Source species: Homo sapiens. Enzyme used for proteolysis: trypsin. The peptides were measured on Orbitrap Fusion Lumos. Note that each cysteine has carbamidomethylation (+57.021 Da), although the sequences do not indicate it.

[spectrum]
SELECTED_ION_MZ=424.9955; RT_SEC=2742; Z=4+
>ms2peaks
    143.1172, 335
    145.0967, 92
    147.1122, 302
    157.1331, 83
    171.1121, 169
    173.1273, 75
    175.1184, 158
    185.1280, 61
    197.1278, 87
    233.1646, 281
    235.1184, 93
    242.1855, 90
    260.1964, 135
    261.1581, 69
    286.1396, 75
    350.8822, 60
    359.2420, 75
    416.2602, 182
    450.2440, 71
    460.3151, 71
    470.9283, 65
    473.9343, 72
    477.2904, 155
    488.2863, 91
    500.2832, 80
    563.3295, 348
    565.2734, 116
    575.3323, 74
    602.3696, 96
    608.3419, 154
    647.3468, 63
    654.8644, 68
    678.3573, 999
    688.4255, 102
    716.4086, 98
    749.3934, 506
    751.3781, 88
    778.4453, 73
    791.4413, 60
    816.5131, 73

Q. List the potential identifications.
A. FLKEEPHKLDSLLK, probability 0.99

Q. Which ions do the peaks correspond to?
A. 678.3573: internal-PHKLDS; 147.1122: y1; 233.1646: a2; 477.2904: y8²⁺; 260.1964: y2; 688.4255: y6; 242.1855: y2-H2O; 500.2832: b4-H2O; 575.3323: y5; 816.5131: y7; 460.3151: y4; 261.1581: b2; 654.8644: y11²⁺; 647.3468: b5; 350.8822: y9³⁺

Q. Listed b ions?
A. b2 and b5.

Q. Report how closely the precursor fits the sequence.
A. The m/z calculates to 424.9963, so the error is -1.8 ppm.